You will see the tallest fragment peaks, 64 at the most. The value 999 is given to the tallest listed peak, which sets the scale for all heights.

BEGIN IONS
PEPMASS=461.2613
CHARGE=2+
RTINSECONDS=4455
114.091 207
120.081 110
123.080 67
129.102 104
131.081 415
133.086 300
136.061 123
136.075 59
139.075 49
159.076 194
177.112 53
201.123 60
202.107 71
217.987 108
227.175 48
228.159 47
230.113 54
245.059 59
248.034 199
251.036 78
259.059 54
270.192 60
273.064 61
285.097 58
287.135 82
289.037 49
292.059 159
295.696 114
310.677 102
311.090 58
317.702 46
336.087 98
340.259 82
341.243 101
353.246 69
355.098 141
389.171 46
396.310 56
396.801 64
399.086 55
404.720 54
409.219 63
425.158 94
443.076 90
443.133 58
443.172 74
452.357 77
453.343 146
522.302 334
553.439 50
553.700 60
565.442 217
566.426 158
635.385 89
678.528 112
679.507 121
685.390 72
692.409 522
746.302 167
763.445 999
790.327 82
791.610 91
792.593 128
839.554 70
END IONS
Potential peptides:
#1 SAAGLIRSF: 0.99
PTMs: none | Formula: C41H68N12O12 | Precursor error: +0.1 ppm | Share of listed intensity explained: 36% | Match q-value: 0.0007 | From protein: Dipeptidyl peptidase 3 (DPP3, Q9NY33) | Location: 692-700 | Species: Homo sapiens | Observed mass: 920.508 Da | Order not fixed by the main ion series: S1-A2, R7-F9
Fragment assignments:
m/z 120.081: immonium F
m/z 131.081: a2
m/z 159.076: b2
m/z 230.113: b3
m/z 287.135: b4
m/z 409.219: y3
m/z 522.302: y4
m/z 635.385: y5
m/z 692.409: y6
m/z 763.445: y7

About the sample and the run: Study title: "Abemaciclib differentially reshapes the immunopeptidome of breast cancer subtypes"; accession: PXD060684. Sample from Homo sapiens. Proteolytic digestion was not part of the sample preparation. Tandem mass spectra were obtained on LTQ FT.